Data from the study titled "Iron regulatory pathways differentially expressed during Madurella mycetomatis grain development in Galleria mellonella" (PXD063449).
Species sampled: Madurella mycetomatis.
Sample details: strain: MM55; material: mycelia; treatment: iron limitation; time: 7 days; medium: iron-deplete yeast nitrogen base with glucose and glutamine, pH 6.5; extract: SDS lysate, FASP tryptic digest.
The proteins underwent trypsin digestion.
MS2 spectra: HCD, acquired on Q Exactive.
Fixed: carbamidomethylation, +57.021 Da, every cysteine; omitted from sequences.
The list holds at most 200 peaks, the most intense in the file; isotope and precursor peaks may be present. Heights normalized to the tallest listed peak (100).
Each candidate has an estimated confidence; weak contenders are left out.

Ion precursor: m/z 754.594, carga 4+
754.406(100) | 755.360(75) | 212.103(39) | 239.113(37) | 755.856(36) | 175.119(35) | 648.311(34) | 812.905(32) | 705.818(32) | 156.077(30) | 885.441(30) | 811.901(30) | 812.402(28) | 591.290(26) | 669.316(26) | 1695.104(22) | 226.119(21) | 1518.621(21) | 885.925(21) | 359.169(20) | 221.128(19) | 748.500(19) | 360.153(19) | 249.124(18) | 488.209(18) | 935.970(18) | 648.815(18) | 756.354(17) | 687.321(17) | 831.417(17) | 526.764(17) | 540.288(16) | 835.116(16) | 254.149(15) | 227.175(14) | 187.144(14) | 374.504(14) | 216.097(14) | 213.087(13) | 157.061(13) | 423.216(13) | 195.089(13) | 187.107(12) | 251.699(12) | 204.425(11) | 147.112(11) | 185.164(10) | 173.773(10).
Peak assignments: 175.119 = y1; 526.764 = y8²⁺; 591.290 = y9²⁺; 648.311 = y10²⁺; 705.818 = y11²⁺; 811.901 = y13²⁺; 885.441 = y14²⁺; 935.970 = y15²⁺; 239.113 = b2; 540.288 = b5; 669.316 = b6; 648.815 = y10²⁺ M+1; 812.402 = y13²⁺ M+1; 812.905 = y13²⁺ M+2
Match: THSTIENSDCTFLVDNEAVYDICRR (prob. 90%)
Chemical formula: C125H195N37O46S2 | Calculated mass: 3014.3498 Da | Explained intensity: 34% | Bond coverage: 11 of 24 | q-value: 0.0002 | Protein match: Tubulin alpha chain (MMYC01_205022, A0A175W120) | Location: 192-216 | Observed mass: 3014.347 Da | Termini: one end was not made by the enzyme | Stretches of unproven order: T1-H2, S3-I5, N7-C10, L13-V14, A18-R24